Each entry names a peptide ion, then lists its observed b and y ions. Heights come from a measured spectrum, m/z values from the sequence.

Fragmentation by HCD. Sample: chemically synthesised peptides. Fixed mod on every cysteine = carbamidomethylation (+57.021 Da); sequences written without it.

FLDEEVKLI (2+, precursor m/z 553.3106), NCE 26
132.1019 121 y1
245.1860 140 y2
261.1598 347 b2
373.2809 163 y3
376.1867 116 b3
423.2344 10 y7++
472.3493 92 y4
479.7764 39 y8++
505.2293 29 b4
601.3920 88 y5
634.2719 29 b5
730.4345 131 y6
733.3403 76 b6
845.4615 999 y7
958.5455 120 y8

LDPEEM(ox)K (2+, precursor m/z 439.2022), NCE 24
229.1183 383 b2
294.1482 18 y2
325.1467 999 y5++
382.6602 29 y6++
423.1908 14 y3
552.2334 21 y4
649.2861 761 y5
764.3131 67 y6

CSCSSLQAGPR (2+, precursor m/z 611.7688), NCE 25
175.1190 117 y1
248.0699 578 b2
272.1717 182 y2
329.1932 508 y3
400.2303 424 y4
408.1006 344 b3
488.2375 241 y9++
495.1326 124 b4
528.2889 563 y5
531.7535 78 y10++
582.1647 55 b5
641.3729 306 y6
695.2487 74 b6
728.4050 572 y7
815.4370 999 y8
823.3073 92 b7
894.3444 91 b8
951.3659 55 b9
975.4677 937 y9
1062.4996 220 y10